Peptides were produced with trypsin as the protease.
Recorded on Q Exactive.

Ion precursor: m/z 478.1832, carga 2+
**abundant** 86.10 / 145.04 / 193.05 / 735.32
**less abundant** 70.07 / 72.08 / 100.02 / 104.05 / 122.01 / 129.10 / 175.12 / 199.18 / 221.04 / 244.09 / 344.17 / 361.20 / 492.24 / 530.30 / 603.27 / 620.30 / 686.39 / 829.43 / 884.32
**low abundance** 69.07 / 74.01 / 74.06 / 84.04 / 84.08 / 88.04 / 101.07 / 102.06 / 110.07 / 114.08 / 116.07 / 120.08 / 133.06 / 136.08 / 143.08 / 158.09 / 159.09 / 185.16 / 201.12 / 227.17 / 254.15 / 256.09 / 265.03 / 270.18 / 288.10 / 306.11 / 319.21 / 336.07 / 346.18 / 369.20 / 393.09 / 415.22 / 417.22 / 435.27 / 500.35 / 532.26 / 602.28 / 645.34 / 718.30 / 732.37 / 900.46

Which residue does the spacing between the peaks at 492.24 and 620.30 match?
Between the peaks lies a gap of 128.06, matching glutamine (Q), for which the residue mass is 128.06.

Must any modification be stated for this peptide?
Yep: methylthio (MMTS) blocking on C2.

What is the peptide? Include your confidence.
AC(mmts)DQMWR - confident, 99%

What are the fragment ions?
{"y1": 175.12, "y2": 361.20, "y3": 492.24, "y4": 620.30, "y5": 735.32, "y6": 884.32, "b2": 221.04, "b3": 336.07, "y1-NH3": 158.09, "y2-NH3": 344.17, "y4-H2O": 602.28, "y4-NH3": 603.27, "y5-NH3": 718.30, "a2": 193.05, "int. DQ": 244.09, "int. C(mmts)D": 265.03, "int. C(mmts)DQ": 393.09, "immonium Q-NH3": 84.04, "immonium D": 88.04, "immonium Q": 101.07, "immonium M": 104.05, "immonium W": 159.09}

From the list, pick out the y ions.
y1, y2, y3, y4, y5 and y6.

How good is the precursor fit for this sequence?
The theoretical m/z is 478.1828, which gives an error of +0.9 ppm.

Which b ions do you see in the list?
b2 and b3.

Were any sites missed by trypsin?
Missed sites: 0.